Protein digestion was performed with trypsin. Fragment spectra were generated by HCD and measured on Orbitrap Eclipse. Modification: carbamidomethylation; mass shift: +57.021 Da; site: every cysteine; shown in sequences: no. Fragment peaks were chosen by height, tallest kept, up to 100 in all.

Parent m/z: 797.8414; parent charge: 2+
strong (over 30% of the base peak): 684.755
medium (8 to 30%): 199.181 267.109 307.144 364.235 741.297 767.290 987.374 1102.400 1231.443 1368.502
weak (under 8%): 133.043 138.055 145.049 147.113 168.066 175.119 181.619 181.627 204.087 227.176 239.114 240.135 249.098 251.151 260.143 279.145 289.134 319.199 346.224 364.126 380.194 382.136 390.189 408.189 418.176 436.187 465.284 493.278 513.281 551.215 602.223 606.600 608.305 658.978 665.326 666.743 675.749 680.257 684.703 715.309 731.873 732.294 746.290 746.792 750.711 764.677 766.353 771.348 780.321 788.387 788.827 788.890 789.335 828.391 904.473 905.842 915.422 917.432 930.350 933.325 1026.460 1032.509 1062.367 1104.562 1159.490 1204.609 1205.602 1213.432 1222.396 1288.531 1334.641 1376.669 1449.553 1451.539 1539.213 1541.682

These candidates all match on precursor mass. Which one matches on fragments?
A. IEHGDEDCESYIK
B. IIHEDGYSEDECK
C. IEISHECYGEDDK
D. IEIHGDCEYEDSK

Candidate B, IIHEDGYSEDECK. b and y ions that find a matching peak: 3 for A, 22 for B, 2 for C and 6 for D.

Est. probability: 0.99
Peaks accounted for: 684.76 y11++; 1102.40 y9; 364.24 b3; 1231.44 y10; 307.14 y2; 1368.50 y11; 987.37 y8; 741.30 y12++; 267.11 int(HE); 199.18 a2; 767.29 y6; 436.19 y3; 608.31 b5; 551.22 y4; 493.28 b4; 675.75 y11-H2O++; 1213.43 y10-H2O; 1159.49 b10; 382.14 int(HED); 418.18 y3-H2O; 147.11 y1; 828.39 b7; 789.34 prec-H2O++ M+1; 251.15 int(IH); 1288.53 b11; 680.26 y5; 930.35 y7; 346.22 b3-H2O; 788.83 prec-H2O++; 239.11 int(HE-CO); 227.18 b2; 289.13 y2-H2O; 915.42 b8; 133.04 imm(C(cam)); 465.28 a4; 249.10 int(HE-H2O); 665.33 b6; 364.13 int(HED-H2O); 732.29 y12-H2O++; 380.19 int(IHE); 1026.46 b9-H2O